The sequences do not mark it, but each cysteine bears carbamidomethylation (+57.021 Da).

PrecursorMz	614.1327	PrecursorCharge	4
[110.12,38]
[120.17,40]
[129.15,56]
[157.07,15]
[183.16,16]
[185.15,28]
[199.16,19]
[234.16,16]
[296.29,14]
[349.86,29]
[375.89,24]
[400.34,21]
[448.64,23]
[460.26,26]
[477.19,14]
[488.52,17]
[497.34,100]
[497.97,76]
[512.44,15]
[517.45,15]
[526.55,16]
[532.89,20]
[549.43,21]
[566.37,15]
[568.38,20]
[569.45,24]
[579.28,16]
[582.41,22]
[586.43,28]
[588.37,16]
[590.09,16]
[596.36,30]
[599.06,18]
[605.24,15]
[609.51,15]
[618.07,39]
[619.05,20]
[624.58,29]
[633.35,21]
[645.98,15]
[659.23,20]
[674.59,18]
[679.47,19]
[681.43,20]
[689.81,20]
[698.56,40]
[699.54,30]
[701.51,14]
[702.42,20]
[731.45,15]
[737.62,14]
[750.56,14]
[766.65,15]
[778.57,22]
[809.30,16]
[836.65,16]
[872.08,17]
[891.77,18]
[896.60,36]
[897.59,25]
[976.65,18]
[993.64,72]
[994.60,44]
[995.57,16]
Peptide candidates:
1. AKRPLLVLGSQALLPPTPANKLR - confident
Mods: none | Molecular formula: C112H197N33O28 | Monoisotopic mass: 2452.5006 Da | Error: +0.5 ppm | Species: Mus musculus | Neutral mass: 2452.502 Da
Peak assignments: 157.07 is y1-H2O | 183.16 is b2-NH3 | 349.86 is y6²⁺ | 400.34 is y7²⁺ | 497.34 is y9²⁺ | 512.44 is y4-H2O | 549.43 is b5-NH3 | 566.37 is b5 | 582.41 is b11²⁺ | 618.07 is b12²⁺ | 645.98 is y12²⁺ | 674.59 is b13²⁺ | 679.47 is b6 | 681.43 is y6-NH3 | 698.56 is y6 | 778.57 is b7 | 891.77 is b8 | 896.60 is y8 | 897.59 is y8 M+1 | 976.65 is y9-NH3 | 993.64 is y9 | 994.60 is y9 M+1

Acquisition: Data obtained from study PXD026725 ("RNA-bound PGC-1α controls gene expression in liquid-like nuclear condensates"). Species of origin: Mus musculus. Digestion protease: trypsin. Fragment masses are of low resolution, good to about 0.5 m/z.